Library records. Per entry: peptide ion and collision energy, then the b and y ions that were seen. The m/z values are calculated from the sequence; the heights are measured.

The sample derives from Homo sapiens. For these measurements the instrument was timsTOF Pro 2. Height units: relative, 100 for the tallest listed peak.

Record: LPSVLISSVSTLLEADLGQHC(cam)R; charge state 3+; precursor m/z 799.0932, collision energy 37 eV
211.144 28 b2
298.176 77 b3
335.150 69 y2
385.690 75 y6++
397.245 83 b4
472.209 68 y3
510.329 87 b5
600.267 54 y4
623.413 94 b6
657.289 55 y5
710.445 34 b7
750.367 83 y13++
770.373 80 y6
797.477 52 b8
799.901 73 y14++
843.417 56 y15++
885.400 43 y7
886.933 29 y16++
943.475 67 y17++
956.437 100 y8
1000.018 48 y18++
1049.552 43 y19++
1085.479 29 y9
1141.594 90 y21++
1197.709 55 b12
1198.563 29 y10

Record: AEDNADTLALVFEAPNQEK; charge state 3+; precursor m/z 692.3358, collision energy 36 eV
308.158 7 y5++
316.114 28 b3
404.214 14 y3
501.194 34 b5
518.257 14 y4
615.310 100 y5
616.221 3 b6
686.347 64 y6
717.269 20 b7
815.389 53 y7
830.353 37 b8
901.390 13 b9
962.458 33 y8
1014.474 27 b10
1061.526 22 y9
1113.542 14 b11
1174.610 6 y10
1245.647 19 y11

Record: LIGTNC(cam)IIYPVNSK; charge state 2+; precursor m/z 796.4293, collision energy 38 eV
499.287 60 b5
544.309 100 y5
659.318 66 b6
707.372 40 y6
772.402 28 b7
820.456 46 y7
933.540 59 y8
1048.550 25 b9
1093.571 54 y9
1207.614 7 y10
1365.683 32 y12

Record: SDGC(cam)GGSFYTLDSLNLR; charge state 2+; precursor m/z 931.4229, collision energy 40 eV
515.330 58 y4
534.161 41 b6
621.193 78 b7
717.389 90 y6
768.262 95 b8
830.473 88 y7
931.521 100 y8
1032.373 88 b10
1094.584 86 y9
1385.706 34 y12

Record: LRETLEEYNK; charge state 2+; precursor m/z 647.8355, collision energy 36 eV
261.156 72 y2
424.219 51 y3
500.283 50 b4
613.367 46 b5
742.409 73 b6
795.388 95 y6
871.452 100 b7
1034.515 21 b8
1148.558 38 b9

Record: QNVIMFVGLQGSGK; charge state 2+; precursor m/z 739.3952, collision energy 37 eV
243.109 52 b2
342.177 77 b3
348.188 56 y4
455.261 44 b4
646.352 44 y7
745.420 91 y8
892.489 100 y9
1002.544 8 b9
1023.529 50 y10
1136.613 44 y11
1235.682 31 y12

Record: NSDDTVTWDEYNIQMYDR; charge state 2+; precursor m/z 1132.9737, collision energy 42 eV
290.146 27 y2
317.109 60 b3
432.136 8 b4
453.209 100 y3
533.184 24 b5
584.250 43 y4
632.252 41 b6
712.308 86 y5
733.300 52 b7
825.392 37 y6
919.379 64 b8
939.435 66 y7
1102.499 46 y8
1231.541 66 y9
1326.512 16 b11
1346.568 7 y10
1440.555 30 b12
1532.647 31 y11
1553.639 7 b13
1633.695 19 y12

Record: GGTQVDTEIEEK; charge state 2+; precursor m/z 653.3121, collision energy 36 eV
344.156 43 b4
405.198 41 y3
443.225 42 b5
518.282 25 y4
558.252 27 b6
647.325 22 y5
659.299 30 b7
748.372 37 y6
788.342 33 b8
863.399 80 y7
901.426 23 b9
962.468 100 y8
1090.526 25 y9
1191.574 44 y10

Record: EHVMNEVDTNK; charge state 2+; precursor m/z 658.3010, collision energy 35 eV
267.109 9 b2
362.203 47 y3
366.177 86 b3
477.230 47 y4
497.218 40 b4
576.299 55 y5
611.261 18 b5
705.341 64 y6
740.303 88 b6
819.384 66 y7
839.372 39 b7
950.425 34 y8
954.399 23 b8
1049.493 100 y9

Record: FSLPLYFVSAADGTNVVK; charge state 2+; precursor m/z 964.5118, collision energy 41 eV
246.181 85 y2
348.192 53 b3
445.245 74 b4
459.293 91 y4
558.329 61 b5
617.362 53 y6
721.392 38 b6
732.389 9 y7
803.426 25 y8
868.460 49 b7
874.463 77 y9
961.495 100 y10
1060.563 56 y11
1207.632 37 y12
1370.695 34 y13

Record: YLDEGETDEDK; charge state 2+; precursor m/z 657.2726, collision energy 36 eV
277.155 35 b2
391.182 12 y3
392.182 57 b3
506.209 45 y4
521.224 52 b4
607.257 94 y5
707.288 26 b6
736.300 28 y6
793.321 100 y7
922.364 38 y8
923.363 11 b8
1037.391 66 y9
1150.475 26 y10

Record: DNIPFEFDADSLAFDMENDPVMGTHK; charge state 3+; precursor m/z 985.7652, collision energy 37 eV
230.077 100 b2
343.161 91 b3
440.214 84 b4
442.241 80 y4
573.281 87 y5
672.350 80 y6
769.403 64 y7
1046.951 96 y19++
1127.515 35 y10
1185.007 96 y21++
1258.555 30 y11
1307.067 67 y23++
1373.582 93 y12

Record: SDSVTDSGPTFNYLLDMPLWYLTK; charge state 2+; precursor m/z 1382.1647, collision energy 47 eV
490.214 18 b5
524.308 76 y4
605.241 100 b6
692.273 94 b7
710.387 98 y5
749.295 57 b8
920.524 13 y7
1094.464 60 b11
1484.654 66 b14

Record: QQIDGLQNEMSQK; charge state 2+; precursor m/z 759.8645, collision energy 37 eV
257.124 90 b2
275.171 63 y2
362.203 33 y3
370.208 87 b3
493.244 64 y4
542.257 37 b5
622.286 80 y5
655.341 29 b6
736.329 53 y6
864.388 66 y7
897.442 100 b8
977.472 100 y8
1034.494 34 y9
1149.521 76 y10
1244.558 13 b11
1262.604 26 y11